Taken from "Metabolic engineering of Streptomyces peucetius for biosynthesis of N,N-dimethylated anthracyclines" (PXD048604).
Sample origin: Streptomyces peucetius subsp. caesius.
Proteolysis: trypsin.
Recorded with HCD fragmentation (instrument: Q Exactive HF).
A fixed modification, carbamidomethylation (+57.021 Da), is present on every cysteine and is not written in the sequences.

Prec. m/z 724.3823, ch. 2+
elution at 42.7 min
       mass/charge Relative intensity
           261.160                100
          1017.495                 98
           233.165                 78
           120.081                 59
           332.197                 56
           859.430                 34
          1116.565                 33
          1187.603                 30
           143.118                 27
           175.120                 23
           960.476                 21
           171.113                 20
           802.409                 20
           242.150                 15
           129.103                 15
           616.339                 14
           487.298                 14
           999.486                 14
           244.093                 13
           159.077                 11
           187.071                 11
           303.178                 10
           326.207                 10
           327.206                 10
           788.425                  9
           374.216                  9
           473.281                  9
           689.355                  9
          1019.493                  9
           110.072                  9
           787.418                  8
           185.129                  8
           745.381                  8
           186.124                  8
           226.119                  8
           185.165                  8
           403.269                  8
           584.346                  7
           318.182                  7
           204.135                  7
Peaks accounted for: 175.120 [y1 +R]; 303.178 [y3 +GA]; 374.216 [y4 +A]; 487.298 [y5 +L]; 616.339 [y6 +E]; 745.381 [y7 +E]; 802.409 [y8 +G]; 859.430 [y9 +G]; 960.476 [y10 +T]; 1017.495 [y11 +G]; 1116.565 [y12 +V]; 1187.603 [y13 +A]; 261.160 [b2 +FL]; 332.197 [b3 +A]; 999.486 [y11-18]; 233.165 [a2]; 143.118 [int. AV-28]; 159.077 [int. GT]; 171.113 [int. AV]; 185.129 [int. LA]; 187.071 [int. GE]; 242.150 [int. LAG]; 244.093 [int. GGE]; 120.081 [imm. F]
Putative peptide: FLAVGTGGEELAGAR
Certainty: secure, 99%
Modified residues: none
Mass error: +2.3 ppm
Matched intensity: 84%
Backbone bonds with an ion: 12 of 14
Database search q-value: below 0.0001
Neutral mass: 1446.750 Da